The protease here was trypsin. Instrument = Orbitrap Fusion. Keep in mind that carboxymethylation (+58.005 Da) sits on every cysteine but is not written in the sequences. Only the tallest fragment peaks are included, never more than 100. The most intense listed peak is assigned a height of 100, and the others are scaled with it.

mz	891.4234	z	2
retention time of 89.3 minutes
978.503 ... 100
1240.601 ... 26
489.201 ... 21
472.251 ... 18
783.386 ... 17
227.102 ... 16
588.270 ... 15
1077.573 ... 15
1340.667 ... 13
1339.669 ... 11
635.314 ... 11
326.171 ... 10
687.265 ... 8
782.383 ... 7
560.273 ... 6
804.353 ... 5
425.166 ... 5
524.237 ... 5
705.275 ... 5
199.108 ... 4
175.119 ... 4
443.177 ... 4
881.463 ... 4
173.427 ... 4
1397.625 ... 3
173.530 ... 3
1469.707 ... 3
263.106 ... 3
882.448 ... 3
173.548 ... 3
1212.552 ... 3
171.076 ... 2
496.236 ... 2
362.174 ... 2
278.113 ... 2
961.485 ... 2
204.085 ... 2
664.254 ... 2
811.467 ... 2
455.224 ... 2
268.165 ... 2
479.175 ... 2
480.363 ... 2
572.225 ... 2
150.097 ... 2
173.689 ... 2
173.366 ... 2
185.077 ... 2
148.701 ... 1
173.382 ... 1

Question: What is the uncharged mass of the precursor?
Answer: 1780.832 Da, found by subtracting 1.00728 from the m/z and multiplying the difference by 2.

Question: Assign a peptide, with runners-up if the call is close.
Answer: ESPEVM(diox)VPVFYPAER
Certainty: high

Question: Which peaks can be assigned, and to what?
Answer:
  175.119 y_1
  472.251 y_4
  635.314 y_5
  782.383 y_6
  978.503 y_8
  1077.573 y_9
  1240.601 y_10
  1339.669 y_11
  783.386 y_13^2
  443.177 b_4
  705.275 b_6
  455.224 y_4-17
  961.485 y_8-17
  425.166 b_4-18
  524.237 b_5-18
  687.265 b_6-18
  199.108 PE-28 internal
  227.102 PE internal
  263.106 VM(diox) internal
  326.171 PEV internal
  362.174 VM(diox)V internal
  489.201 PEVM(diox) internal
  588.270 PEVM(diox)V internal
  1340.667 y_11 isotope